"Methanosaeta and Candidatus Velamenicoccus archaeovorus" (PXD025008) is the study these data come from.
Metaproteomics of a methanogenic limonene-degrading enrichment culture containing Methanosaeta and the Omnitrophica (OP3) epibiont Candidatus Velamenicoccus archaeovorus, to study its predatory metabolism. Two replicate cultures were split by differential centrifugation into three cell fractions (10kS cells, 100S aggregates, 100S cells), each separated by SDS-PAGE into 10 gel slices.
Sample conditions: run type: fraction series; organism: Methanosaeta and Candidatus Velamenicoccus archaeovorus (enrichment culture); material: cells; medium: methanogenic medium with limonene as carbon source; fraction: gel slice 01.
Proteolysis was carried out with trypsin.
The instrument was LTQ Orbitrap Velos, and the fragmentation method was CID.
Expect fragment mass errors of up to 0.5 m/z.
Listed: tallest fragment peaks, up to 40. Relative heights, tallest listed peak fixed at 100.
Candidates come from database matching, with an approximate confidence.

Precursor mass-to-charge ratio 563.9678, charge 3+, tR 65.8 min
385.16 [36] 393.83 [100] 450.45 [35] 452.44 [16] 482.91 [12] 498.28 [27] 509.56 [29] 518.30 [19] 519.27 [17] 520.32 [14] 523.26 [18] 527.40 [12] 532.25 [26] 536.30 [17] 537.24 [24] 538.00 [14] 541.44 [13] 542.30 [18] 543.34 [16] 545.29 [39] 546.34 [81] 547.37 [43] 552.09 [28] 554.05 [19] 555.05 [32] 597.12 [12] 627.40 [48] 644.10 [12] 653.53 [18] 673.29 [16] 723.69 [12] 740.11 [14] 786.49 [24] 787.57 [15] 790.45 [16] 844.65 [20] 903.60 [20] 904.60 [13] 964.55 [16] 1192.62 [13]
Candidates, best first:
1. LDSMILM[+15.9949]SGVELPIR: strong, 90%
Modified residues: oxidation on M7
Molecular formula: C73H128N18O23S2
Monoisotopic mass: 1688.8841 Da
Precursor error: -1.5 ppm
Explained intensity: 30%
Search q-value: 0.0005
Observed mass: 1688.882 Da
Explained peaks: 385.16 is y(3); 498.28 is y(4); 627.40 is y(5); 509.56 is y(9)(2+); 673.29 is b(6); 964.55 is b(9); 482.91 is b(9)(2+); 1192.62 is b(11); 597.12 is b(11)(2+); 653.53 is b(12)(2+); 542.30 is b(5)-H2O; 523.26 is b(10)-H2O(2+); 532.25 is b(10)(2+) or a(5)